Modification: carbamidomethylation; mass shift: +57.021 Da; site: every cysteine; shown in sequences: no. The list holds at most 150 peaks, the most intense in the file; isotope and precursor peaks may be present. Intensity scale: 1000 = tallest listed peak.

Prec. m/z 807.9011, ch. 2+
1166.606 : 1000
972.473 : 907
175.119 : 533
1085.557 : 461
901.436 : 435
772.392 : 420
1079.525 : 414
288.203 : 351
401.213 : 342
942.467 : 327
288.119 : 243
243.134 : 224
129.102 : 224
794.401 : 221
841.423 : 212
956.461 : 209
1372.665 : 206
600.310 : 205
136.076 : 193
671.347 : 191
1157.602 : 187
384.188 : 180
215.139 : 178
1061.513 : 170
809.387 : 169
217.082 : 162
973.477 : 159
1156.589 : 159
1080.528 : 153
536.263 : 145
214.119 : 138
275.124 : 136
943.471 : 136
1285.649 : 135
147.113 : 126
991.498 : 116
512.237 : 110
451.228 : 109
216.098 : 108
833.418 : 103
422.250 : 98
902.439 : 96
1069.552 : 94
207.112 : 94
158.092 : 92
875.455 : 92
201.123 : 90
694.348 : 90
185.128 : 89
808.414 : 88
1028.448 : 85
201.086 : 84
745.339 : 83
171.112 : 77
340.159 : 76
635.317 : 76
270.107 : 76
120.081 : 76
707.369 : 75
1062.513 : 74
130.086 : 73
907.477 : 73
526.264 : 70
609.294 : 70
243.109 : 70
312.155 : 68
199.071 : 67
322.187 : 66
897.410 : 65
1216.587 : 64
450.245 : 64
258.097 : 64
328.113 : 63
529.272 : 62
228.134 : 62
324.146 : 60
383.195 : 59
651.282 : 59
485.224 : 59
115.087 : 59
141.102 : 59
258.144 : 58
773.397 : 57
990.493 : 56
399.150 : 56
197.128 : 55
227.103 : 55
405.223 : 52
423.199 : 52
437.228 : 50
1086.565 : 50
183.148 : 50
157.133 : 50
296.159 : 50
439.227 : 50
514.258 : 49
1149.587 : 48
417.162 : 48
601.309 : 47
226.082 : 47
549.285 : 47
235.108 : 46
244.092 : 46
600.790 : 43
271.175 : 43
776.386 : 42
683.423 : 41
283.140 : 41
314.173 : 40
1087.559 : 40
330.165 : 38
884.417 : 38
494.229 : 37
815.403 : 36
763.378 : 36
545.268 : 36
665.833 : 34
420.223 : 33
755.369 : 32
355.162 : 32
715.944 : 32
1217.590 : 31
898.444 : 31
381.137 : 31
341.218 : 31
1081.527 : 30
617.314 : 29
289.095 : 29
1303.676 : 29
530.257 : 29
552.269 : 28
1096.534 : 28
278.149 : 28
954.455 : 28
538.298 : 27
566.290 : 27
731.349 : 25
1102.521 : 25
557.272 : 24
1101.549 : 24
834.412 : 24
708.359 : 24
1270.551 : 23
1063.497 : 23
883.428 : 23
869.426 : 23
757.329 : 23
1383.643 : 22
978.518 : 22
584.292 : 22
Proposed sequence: LESEALAETAAQPER
Assignment confidence: confident, 99%
Elemental formula: C67H111N19O27 | Calculated mass: 1613.7897 Da | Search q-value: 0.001 | Measured neutral mass: 1613.788 Da | Peptide ends: one end was not made by the enzyme | Order taken from the database: L1-E2, P13-E14
Assigned peaks: y1-NH3 158.092, y1 175.119, a2 215.139, b2 243.134, int. SEA-H2O 270.107, int. SEA 288.119, int. EAL-H2O 296.159, b3-H2O 312.155, int. EAL 314.173, b3 330.165, int. QPE 355.162, y3-NH3 384.188, y3 401.213, int. ESEA 417.162, b5-H2O 512.237, y4 529.272, y5 600.310, y5 M+1 601.309, y6 671.347, y7-NH3 755.369, y7 772.392, y7 M+1 773.397, y8-H2O 883.428, y8-NH3 884.417, y8 901.436, y8 M+1 902.439, y9-H2O 954.455, y9 972.473, y9 M+1 973.477, y10 1085.557, y10 M+1 1086.565, y10 M+2 1087.559, y11 1156.589, y11 M+1 1157.602, y13 1372.665

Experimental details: Species of origin: Schistosoma mansoni. Sample conditions: material: male head; time: adult, 45 days after mouse infection; sex: male. Peptides were generated by digestion with trypsin.